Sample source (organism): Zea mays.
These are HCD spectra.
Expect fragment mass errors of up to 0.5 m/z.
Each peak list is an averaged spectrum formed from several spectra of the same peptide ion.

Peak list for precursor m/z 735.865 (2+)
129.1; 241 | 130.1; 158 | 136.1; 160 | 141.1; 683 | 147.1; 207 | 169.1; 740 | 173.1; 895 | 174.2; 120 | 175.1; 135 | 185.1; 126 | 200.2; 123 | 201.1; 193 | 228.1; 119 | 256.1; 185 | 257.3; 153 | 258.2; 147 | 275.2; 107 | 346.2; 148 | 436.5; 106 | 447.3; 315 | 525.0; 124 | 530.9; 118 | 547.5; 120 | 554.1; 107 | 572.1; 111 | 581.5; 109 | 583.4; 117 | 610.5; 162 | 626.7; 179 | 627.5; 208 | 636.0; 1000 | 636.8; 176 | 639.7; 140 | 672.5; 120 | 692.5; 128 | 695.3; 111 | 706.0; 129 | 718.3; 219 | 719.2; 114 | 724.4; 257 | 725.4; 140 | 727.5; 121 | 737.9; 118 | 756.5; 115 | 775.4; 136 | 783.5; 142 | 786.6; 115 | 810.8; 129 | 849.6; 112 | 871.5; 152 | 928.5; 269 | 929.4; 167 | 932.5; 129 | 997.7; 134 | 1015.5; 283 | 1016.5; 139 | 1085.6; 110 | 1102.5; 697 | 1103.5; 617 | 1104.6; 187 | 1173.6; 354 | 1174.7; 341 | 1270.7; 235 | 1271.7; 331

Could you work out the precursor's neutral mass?
Taking the proton mass 1.00728 off the m/z and then multiplying by 2 gives 1469.715 Da.

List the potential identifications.
- TVPASSGFNYTAQK (confidence 99%)

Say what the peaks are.
147.1 is y1, 275.2 is y2, 346.2 is y3, 447.3 is y4, 610.5 is y5, 724.4 is y6, 871.5 is y7, 436.5 is y7++, 928.5 is y8, 1015.5 is y9, 1102.5 is y10, 1173.6 is y11, 1270.7 is y12, 636.0 is y12++, 201.1 is b2, 1085.6 is y10-NH3, 173.1 is a2, 136.1 is Imm-Y, 725.4 is y6 13C, 929.4 is y8 13C, 1016.5 is y9 13C, 1103.5 is y10 13C

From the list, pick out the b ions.
b2.

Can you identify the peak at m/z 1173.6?
The ion y11 gives the peak at m/z 1173.6; it corresponds to the last 11 residues (ASSGFNYTAQK), charge 1+.

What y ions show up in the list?
y1, y2, y3, y4, y5, y6, y7, y8, y9, y10, y11 and y12.

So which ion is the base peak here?
m/z: 636.0 | Ion: y12++ | Description: the last 12 residues (PASSGFNYTAQK), charge 2+